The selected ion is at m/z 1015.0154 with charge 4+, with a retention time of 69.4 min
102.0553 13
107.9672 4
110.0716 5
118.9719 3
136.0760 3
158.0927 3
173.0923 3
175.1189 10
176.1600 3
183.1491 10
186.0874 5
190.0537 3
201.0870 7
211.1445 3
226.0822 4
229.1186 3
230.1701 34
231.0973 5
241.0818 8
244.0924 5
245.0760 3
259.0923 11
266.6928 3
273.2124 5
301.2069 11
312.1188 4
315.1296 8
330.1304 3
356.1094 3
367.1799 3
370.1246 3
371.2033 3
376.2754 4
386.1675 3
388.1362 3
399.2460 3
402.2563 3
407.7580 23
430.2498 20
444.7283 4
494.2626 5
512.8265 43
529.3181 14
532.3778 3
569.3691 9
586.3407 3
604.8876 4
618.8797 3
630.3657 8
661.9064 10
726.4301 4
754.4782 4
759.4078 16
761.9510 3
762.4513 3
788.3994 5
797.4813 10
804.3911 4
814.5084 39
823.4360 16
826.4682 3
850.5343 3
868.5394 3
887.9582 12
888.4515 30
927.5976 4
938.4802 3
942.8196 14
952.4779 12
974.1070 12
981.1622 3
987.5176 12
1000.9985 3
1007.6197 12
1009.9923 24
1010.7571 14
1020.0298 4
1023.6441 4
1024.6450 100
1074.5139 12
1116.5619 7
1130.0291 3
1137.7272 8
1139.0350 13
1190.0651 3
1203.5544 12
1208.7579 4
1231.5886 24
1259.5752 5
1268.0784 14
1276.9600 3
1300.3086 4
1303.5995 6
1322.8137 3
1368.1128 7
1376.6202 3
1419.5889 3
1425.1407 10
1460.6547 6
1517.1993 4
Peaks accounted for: 175.12 is y1 | 532.38 is y2 | 266.69 is y2²⁺ | 814.51 is y5 | 407.76 is y5²⁺ | 927.60 is y6 | 1024.65 is y7 | 512.83 is y7²⁺ | 1137.73 is y8 | 569.37 is y8²⁺ | 1208.76 is y9 | 604.89 is y9²⁺ | 1322.81 is y10 | 661.91 is y10²⁺ | 726.43 is y11²⁺ | 761.95 is y12²⁺ | 826.47 is y13²⁺ | 1020.03 is y16²⁺ | 942.82 is y21³⁺ | 981.16 is y22³⁺ | 301.21 is b1 | 430.25 is b2 | 529.32 is b3 | 630.37 is b4 | 759.41 is b5 | 888.45 is b6 | 987.52 is b7 | 1116.56 is b8 | 1231.59 is b9 | 823.44 is b11²⁺ | 887.96 is b12²⁺ | 952.48 is b13²⁺ | 1009.99 is b14²⁺ | 1074.51 is b15²⁺ | 1139.04 is b16²⁺ | 1203.55 is b17²⁺ | 1268.08 is b18²⁺ | 1303.60 is b19²⁺ | 1368.11 is b20²⁺ | 1425.14 is b21²⁺ | 1460.65 is b22²⁺ | 1517.20 is b23²⁺ | 158.09 is y1-NH3 | 797.48 is y5-NH3 | 399.25 is y5-NH3²⁺ | 1007.62 is y7-NH3 | 1130.03 is b16-H2O²⁺ | 1259.58 is b18-NH3²⁺ | 273.21 is a1 | 402.26 is a2 | 1010.76 is precursor-NH3⁴⁺ | 173.09 is internal EA-CO | 183.15 is internal LP-CO | 186.09 is internal NA | 201.09 is internal EA | 211.14 is internal LP | 226.08 is internal EN-H2O | 229.12 is internal EV | 231.10 is internal TE | 241.08 is internal EE-H2O | 244.09 is internal EN | 245.08 is internal ED | 259.09 is internal EE | 312.12 is internal EEA-H2O | 315.13 is internal AEN | 330.13 is internal EEA | 370.12 is internal EEE-H2O | 386.17 is internal AENA | 388.14 is internal EEE | 850.53 is internal PIPANK(+229.16) | 102.06 is immonium E | 230.17 is cleaved tag | 762.45 is y12²⁺+i
Peptide call: (+229.16)-AEVTEEVEDGK(+229.16)EEDEEEEAENALPIPANK(+229.16)R (confidence 99%)
Calculated mass: 4056.0267 Da | Matched intensity: 89% | Organism: Mus musculus

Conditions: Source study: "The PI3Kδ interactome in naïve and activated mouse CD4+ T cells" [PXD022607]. The analysed material came from Mus musculus. Conditions of this sample: material: CD4+ T cell blasts; extract: streptavidin affinity purification; mixed: p110δ-AviTag vs control pull-down, unstimulated vs TCR-stimulated. Enzyme: trypsin. Acquisition: HCD on Q Exactive Plus.